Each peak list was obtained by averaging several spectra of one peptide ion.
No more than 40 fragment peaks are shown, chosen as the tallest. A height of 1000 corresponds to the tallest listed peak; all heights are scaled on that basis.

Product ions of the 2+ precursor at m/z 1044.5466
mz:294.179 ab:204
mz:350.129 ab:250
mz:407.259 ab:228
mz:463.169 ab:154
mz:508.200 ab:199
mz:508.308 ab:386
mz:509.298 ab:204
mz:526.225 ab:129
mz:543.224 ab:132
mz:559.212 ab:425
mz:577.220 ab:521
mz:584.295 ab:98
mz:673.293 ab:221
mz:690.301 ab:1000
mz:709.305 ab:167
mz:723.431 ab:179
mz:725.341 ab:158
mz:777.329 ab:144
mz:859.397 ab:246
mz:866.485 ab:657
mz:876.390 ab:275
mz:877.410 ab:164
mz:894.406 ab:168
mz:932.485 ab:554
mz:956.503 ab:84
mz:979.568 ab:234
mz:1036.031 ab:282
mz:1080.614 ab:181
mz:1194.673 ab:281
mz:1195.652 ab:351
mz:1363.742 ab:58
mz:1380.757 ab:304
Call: SFDASSISVNTLGSTITLFK
P(correct): 99%
Matched intensity: 59%
Bonds covered: 10 of 19
Interpreted peaks:
y2 +FK 294.179
y3 +L 407.259
y4 +T 508.308
y8 866.485
y9 +L 979.568
y10 +T 1080.614
y13 +SVN 1380.757
b3 +SFD 350.129
b5 +AS 508.200
b9 894.406
y13-NH3 1363.742
b6-H2O 577.220
b7-H2O 690.301
b8-H2O 777.329
b9-H2O 876.390
precursor-NH3^2+ 1036.031

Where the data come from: The sample was obtained from Zea mays. Fragmentation was done with CID.